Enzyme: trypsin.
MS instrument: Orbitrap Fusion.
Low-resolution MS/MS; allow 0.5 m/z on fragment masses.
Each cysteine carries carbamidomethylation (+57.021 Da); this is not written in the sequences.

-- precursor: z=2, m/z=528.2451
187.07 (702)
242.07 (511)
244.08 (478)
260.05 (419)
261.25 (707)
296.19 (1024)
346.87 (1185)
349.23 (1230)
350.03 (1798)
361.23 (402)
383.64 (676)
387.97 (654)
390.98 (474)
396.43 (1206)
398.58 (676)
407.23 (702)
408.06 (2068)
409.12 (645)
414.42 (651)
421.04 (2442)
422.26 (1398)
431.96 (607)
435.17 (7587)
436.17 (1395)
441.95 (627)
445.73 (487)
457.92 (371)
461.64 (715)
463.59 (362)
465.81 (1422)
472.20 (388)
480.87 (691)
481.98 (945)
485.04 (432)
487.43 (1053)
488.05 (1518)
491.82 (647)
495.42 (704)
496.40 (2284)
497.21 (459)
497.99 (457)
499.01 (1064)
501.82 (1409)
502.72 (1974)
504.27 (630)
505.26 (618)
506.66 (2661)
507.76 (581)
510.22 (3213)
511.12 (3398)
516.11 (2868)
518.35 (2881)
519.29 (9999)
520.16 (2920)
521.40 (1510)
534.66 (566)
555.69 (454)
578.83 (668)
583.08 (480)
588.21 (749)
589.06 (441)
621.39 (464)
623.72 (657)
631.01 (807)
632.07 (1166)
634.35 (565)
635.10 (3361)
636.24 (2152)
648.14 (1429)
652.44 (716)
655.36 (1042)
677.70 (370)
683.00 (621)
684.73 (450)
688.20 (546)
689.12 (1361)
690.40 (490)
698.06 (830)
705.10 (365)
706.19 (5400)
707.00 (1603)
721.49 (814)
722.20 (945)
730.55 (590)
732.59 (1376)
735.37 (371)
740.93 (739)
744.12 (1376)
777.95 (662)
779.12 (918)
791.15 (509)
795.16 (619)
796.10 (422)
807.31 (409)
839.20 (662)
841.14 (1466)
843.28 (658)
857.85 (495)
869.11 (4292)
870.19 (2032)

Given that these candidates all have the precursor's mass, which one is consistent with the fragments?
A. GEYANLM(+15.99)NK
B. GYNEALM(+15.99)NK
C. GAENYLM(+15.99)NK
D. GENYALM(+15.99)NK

Result: A, GEYANLM(+15.99)NK. Ion types: b and y; matched: 12 for A, 8 for B, 6 for C and 9 for D.

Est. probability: 0.99
Marked peaks: 187.07 [b2]; 350.03 [b3]; 390.98 [y3-NH3]; 408.06 [y3]; 409.12 [y3+i]; 421.04 [b4]; 435.17 [y7²⁺]; 519.29 [prec-H2O²⁺]; 635.10 [y5]; 648.14 [b6]; 706.19 [y6]; 707.00 [y6+i]; 795.16 [b7]; 869.11 [y7]; 870.19 [y7+i]